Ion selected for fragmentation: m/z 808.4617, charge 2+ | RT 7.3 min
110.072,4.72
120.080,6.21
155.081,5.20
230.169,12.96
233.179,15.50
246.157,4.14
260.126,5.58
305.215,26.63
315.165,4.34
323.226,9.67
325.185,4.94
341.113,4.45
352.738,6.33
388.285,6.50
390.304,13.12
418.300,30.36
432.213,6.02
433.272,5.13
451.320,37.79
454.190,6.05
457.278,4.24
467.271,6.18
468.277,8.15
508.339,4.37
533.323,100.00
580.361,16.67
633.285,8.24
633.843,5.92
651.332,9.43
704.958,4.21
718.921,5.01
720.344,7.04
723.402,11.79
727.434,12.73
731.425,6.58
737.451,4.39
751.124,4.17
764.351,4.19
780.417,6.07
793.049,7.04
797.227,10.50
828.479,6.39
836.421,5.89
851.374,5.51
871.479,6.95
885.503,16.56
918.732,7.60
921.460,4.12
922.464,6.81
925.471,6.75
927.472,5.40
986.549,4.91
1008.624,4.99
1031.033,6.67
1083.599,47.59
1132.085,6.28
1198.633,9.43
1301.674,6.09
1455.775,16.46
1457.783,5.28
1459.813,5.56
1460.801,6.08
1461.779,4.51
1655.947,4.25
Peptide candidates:
1. (tmtpro)-LDPTGTFEK(tmtpro) (prob. 0.99)
Modifications: a TMTpro tag on the N-terminus and a TMTpro tag on K9
Chemical formula: C61[13C]14H120N12[15N]4O22
Calculated mass: 1614.9114 Da
Mass error: -1.6 ppm
Intensity explained: 54%
Cleavages seen: 8 of 8
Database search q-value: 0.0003
Taxon: Homo sapiens
Measured neutral mass: 1614.909 Da
Residues the ladder does not order: none
Fragment ions:
110.072,4.72 <?>
120.080,6.21 <Imm-F>
155.081,5.20 <?>
230.169,12.96 <?>
233.179,15.50 <?>
246.157,4.14 <?>
260.126,5.58 <int TGT>
305.215,26.63 <intact tag>
315.165,4.34 <?>
323.226,9.67 <?>
325.185,4.94 <?>
341.113,4.45 <?>
352.738,6.33 <?>
388.285,6.50 <?>
390.304,13.12 <a(1)>
418.300,30.36 <b(1)>
432.213,6.02 <?>
433.272,5.13 <?>
451.320,37.79 <y(1)>
454.190,6.05 <?>
457.278,4.24 <?>
467.271,6.18 <?>
468.277,8.15 <?>
508.339,4.37 <?>
533.323,100.00 <b(2)>
580.361,16.67 <y(2)>
633.285,8.24 <int PTGTFE>
633.843,5.92 <?>
651.332,9.43 <?>
704.958,4.21 <?>
718.921,5.01 <?>
720.344,7.04 <?>
723.402,11.79 <?>
727.434,12.73 <y(3)>
731.425,6.58 <b(4)>
737.451,4.39 <?>
751.124,4.17 <?>
764.351,4.19 <?>
780.417,6.07 <?>
793.049,7.04 <?>
797.227,10.50 <?>
828.479,6.39 <y(4)>
836.421,5.89 <?>
851.374,5.51 <?>
871.479,6.95 <b(6)-H2O>
885.503,16.56 <y(5)>
918.732,7.60 <?>
921.460,4.12 <?>
922.464,6.81 <?>
925.471,6.75 <?>
927.472,5.40 <?>
986.549,4.91 <y(6)>
1008.624,4.99 <?>
1031.033,6.67 <?>
1083.599,47.59 <y(7)>
1132.085,6.28 <?>
1198.633,9.43 <y(8)>
1301.674,6.09 <?>
1455.775,16.46 <?>
1457.783,5.28 <?>
1459.813,5.56 <?>
1460.801,6.08 <?>
1461.779,4.51 <?>
1655.947,4.25 <?>

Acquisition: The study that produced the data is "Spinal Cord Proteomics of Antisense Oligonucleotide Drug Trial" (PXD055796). Derived from Homo sapiens. Experimental condition: run type: fraction series; material: spinal cord tissue; extract: high-pH reversed-phase peptide fraction; fraction: 87. Protease used: trypsin. Mass spectrometer: Orbitrap Astral. Fragmentation method: HCD.